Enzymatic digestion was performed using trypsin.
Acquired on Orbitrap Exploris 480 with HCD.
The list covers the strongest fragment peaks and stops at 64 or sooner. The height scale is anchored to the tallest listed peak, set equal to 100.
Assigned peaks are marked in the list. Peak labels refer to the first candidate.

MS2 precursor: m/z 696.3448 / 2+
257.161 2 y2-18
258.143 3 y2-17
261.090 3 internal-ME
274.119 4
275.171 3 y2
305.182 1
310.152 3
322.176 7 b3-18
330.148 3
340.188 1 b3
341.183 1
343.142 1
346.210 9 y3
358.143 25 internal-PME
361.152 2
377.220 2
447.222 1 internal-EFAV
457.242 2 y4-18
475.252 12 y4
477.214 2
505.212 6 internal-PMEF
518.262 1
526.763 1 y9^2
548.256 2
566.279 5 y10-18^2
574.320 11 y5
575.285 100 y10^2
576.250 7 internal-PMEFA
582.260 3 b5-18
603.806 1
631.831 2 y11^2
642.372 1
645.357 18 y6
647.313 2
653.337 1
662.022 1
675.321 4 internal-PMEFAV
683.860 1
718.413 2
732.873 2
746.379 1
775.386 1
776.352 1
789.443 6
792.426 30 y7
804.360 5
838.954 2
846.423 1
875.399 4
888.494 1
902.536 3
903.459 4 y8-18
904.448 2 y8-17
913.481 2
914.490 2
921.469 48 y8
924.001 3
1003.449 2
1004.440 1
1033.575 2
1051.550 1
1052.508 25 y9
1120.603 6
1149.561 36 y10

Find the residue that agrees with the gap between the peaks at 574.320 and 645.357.
For a gap of 71.037, the match is alanine (A), with residue mass 71.037.

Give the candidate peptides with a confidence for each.
ELPMEFAVEAQK
Assignment confidence: confident, 99%

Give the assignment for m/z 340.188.
The m/z 340.188 peak is b3, meaning the first 3 residues (ELP), charge 1+.

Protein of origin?
FeS assembly protein SufB (sufB, Q1DD60), residues 456 to 467.